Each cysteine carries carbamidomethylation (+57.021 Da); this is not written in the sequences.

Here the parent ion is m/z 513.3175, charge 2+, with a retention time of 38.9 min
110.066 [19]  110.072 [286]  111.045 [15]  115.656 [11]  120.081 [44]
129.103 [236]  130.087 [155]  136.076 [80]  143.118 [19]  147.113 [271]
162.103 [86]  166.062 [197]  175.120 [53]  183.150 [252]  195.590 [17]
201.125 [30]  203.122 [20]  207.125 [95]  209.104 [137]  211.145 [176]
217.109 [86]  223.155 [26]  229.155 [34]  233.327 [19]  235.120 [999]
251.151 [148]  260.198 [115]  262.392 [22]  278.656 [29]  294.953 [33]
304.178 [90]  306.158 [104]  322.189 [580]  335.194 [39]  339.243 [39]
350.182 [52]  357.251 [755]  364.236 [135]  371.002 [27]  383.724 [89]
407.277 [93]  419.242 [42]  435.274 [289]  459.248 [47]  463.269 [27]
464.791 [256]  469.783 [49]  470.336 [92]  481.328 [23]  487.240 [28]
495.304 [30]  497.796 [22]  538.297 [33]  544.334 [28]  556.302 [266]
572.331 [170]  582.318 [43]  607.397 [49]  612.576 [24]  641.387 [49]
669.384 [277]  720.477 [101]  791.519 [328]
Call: PHALHIPLK [almost certain, 99%]
PTMs: none | Formula: C49H80N14O10 | Explained intensity: 82% | Bonds covered: 8 of 8 | Protein: Adenylyltransferase and sulfurtransferase MOCS3 (MOCS3, O95396) | Position in protein: 368-376 | Order not fixed by the main ion series: none
Peak identities: 147.113 is y1; 260.198 is y2; 357.251 is y3; 470.336 is y4; 607.397 is y5; 720.477 is y6; 791.519 is y7; 464.791 is y8^2+; 235.120 is b2; 306.158 is b3; 419.242 is b4; 556.302 is b5; 278.656 is b5^2+; 669.384 is b6; 335.194 is b6^2+; 383.724 is b7^2+; 129.103 is y1-H2O; 130.087 is y1-NH3; 339.243 is y3-H2O; 217.109 is b2-H2O; 538.297 is b5-H2O; 207.125 is a2; 641.387 is a6; 183.150 is internal-IP-CO; 209.104 is internal-HA; 211.145 is internal-IP; 223.155 is internal-LH-CO; 251.151 is internal-LH; 322.189 is internal-HAL; 364.236 is internal-LHI; 435.274 is internal-ALHI; 459.248 is internal-HALH; 110.072 is imm(H)

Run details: Sample: Homo sapiens. Fragmentation was done with HCD.